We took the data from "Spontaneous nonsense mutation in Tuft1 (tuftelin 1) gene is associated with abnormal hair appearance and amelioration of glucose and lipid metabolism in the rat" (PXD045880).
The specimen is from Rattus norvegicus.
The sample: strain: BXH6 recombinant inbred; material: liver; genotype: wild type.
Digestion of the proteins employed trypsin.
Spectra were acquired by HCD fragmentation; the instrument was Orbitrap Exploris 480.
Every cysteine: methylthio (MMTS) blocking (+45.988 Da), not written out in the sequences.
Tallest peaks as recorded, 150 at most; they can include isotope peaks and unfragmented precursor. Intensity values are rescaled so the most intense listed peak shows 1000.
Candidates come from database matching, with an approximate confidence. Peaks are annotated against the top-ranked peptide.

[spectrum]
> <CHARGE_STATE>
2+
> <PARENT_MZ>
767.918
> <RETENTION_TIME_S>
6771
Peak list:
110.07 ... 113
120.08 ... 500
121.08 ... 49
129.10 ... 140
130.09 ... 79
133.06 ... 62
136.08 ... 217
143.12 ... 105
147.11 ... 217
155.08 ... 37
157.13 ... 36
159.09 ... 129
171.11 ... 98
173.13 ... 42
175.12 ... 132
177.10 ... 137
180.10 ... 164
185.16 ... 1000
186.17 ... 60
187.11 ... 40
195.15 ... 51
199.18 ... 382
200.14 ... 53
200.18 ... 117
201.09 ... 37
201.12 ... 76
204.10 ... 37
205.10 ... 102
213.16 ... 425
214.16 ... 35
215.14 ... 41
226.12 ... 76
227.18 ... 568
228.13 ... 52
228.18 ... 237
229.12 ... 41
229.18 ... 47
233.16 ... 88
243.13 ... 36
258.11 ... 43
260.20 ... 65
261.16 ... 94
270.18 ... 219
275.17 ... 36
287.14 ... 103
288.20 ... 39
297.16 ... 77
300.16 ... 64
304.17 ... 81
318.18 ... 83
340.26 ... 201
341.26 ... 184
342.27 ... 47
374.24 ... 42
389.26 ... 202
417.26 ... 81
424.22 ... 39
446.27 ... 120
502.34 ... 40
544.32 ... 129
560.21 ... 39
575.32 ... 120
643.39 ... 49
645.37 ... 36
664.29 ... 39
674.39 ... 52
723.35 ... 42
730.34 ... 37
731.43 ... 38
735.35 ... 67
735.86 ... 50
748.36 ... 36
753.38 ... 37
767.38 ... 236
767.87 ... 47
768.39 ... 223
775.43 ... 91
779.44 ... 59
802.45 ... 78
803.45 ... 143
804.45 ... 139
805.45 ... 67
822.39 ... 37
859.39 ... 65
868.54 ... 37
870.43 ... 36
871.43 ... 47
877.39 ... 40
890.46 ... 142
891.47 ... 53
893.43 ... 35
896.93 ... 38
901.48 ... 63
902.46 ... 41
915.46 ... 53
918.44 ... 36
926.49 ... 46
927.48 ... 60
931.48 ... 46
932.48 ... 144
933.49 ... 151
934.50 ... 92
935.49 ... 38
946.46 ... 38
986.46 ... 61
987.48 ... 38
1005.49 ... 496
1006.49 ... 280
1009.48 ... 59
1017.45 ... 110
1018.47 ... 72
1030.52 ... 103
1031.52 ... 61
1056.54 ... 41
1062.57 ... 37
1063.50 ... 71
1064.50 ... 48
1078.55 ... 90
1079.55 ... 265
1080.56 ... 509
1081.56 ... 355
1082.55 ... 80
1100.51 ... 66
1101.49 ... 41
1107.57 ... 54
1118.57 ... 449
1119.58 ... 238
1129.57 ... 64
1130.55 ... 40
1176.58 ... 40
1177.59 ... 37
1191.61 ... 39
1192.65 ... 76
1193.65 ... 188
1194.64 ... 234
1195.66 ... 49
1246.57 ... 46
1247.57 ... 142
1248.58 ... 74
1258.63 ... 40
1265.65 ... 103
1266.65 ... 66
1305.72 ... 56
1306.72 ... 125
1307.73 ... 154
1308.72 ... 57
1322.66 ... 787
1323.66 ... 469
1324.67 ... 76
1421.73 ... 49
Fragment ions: 147.11: y1; 260.20: y2; 446.27: y3; 575.32: y4; 674.39: y5; 775.43: y6; 890.46: y7; 1005.49: y8; 1118.57: y9; 1265.65: y10; 1322.66: y11; 1421.73: y12; 213.16: b2; 270.18: b3; 129.10: y1-H2O; 130.09: y1-NH3; 987.48: y8-H2O; 195.15: b2-H2O; 185.16: a2; 304.17: internal VGF; 318.18: internal GFI; 120.08: imm F; 159.09: imm W; 121.08: imm F iso1; 186.17: a2 iso1; 214.16: b2 iso1; 891.47: y7 iso1; 1006.49: y8 iso1; 1119.58: y9 iso1; 1266.65: y10 iso1; 1323.66: y11 iso1; 1324.67: y11 iso2
Ranked matches: {"LVGFIDDTVEWIK": "near certain, 99%"}
Mods: none; Share of listed intensity explained: 39%; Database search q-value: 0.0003; Stretches of unproven order: none